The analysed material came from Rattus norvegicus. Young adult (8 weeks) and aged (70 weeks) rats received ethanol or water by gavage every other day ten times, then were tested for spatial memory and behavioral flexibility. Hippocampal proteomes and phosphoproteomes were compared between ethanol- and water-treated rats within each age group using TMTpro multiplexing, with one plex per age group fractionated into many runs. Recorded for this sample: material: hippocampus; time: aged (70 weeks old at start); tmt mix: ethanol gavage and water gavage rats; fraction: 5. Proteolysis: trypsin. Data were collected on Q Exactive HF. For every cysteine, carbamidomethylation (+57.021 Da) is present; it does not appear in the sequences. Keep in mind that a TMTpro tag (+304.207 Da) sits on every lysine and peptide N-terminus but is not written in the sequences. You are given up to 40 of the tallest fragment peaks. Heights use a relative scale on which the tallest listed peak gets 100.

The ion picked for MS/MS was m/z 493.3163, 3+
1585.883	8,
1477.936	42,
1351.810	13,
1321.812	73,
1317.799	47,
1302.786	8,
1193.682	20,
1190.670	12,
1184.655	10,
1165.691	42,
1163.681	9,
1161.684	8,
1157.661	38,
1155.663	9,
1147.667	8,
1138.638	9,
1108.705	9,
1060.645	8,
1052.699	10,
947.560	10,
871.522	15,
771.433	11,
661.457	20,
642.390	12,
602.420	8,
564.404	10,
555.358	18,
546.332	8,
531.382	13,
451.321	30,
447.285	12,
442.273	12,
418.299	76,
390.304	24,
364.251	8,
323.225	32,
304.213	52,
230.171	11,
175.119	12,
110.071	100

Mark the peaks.
175.119	y1 +R
304.213	y2++ +K
947.560	y6
1060.645	y7 +I
418.299	b1 +L
531.382	b2 +I
602.420	b3 +A
871.522	b6 +GPD
390.304	a1
1477.936	precursor

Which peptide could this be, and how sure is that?
LIAGPDKR
Estimated confidence: probable, 85%
Runners-up: LLPNERK - unlikely, 10%
Different peptides fit this precursor.

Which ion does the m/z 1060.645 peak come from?
Peak m/z 1060.645 -> y7: the last 7 residues (IAGPDKR), charge 1+.

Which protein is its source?
Nicotinate phosphoribosyltransferase (Naprt, Q6XQN1), residues 157 to 164 (other genes whose proteins hold it: 1).

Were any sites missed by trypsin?
1 (after K7).

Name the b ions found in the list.
b1, b2, b3 and b6.